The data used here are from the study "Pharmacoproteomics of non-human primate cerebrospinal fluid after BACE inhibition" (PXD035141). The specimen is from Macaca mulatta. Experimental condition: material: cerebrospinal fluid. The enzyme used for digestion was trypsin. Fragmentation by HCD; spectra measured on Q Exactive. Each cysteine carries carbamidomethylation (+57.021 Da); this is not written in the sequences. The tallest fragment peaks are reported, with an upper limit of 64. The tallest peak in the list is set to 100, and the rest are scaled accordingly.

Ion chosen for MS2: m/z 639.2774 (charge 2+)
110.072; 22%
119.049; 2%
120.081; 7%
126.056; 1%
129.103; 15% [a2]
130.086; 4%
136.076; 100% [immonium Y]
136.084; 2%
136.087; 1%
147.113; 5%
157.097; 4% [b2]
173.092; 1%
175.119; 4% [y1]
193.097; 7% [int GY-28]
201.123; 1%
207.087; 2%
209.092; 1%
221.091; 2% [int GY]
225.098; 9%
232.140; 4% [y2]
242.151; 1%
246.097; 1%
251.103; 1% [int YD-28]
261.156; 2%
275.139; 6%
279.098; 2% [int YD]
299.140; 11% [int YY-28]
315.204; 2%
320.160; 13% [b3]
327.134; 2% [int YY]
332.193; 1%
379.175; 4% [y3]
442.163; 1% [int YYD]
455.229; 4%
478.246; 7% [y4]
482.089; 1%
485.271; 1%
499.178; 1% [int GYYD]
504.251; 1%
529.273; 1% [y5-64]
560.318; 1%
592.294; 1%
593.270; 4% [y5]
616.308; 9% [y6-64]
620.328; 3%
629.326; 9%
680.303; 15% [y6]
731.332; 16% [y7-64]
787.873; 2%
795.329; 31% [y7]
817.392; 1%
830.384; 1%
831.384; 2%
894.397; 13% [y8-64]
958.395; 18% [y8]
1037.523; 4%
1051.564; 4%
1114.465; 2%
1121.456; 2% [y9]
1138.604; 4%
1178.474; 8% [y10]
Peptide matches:
#1 VGYYDSDVM[Oxidation]GR (prob. 99%)
Molecular formula: C54H80N14O20S; Calculated mass: 1276.5394 Da; Error: +0.7 ppm; Share of listed intensity explained: 72%; Cleavages seen: 10 of 10; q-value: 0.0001; Precursor neutral mass: 1276.540 Da; Order taken from the database: none